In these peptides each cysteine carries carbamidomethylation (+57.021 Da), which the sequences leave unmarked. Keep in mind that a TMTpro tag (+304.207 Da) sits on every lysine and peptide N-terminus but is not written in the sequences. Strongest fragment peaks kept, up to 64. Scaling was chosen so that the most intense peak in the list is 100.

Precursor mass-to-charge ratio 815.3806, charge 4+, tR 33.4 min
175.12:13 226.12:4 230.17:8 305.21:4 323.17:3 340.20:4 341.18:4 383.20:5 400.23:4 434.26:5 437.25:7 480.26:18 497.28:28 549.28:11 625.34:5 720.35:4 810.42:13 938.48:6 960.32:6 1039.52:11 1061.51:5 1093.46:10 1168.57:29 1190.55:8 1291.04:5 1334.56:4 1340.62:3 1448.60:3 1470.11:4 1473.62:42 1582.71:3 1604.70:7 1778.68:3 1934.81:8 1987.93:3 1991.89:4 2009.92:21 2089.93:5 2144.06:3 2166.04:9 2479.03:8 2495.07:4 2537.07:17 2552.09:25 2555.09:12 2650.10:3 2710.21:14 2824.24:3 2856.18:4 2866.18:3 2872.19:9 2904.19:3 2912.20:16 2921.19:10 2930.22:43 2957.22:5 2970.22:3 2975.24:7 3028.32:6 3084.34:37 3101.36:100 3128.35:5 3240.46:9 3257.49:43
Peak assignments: y1 +R at 175.12 | y3 +PQ at 400.23 | y4 +P at 497.28 | y5 +Q at 625.34 | y7 +GQ at 810.42 | y8 +Q at 938.48 | y9 +T at 1039.52 | y10 +E at 1168.57 | y12 +GD at 1340.62 | y14 +NQ at 1582.71 | y16 +KE[+21.9819] at 2166.04 | y21 at 2710.21 | b1 +E at 434.26 | b2 +D at 549.28 | b4 +GN at 720.35 | b7 +EED at 1093.46 | y3-NH3 at 383.20 | y4-NH3 at 480.26 | internal QPP at 323.17 | cleaved tag at 305.21
Rank 1: EDGNEEDKENQGDETQGQQPPQR with a sodium ion in place of a proton (+21.982 Da); the site is not settled
ID confidence: 90%
Competing matches: none close
Species: Mus musculus

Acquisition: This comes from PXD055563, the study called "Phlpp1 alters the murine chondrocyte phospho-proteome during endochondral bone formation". Sample origin: Mus musculus. The sample: material: chondrocytes; extract: total protein (unenriched); fraction: 11. Cleavage enzyme: trypsin. The spectra were recorded on Orbitrap Fusion Lumos.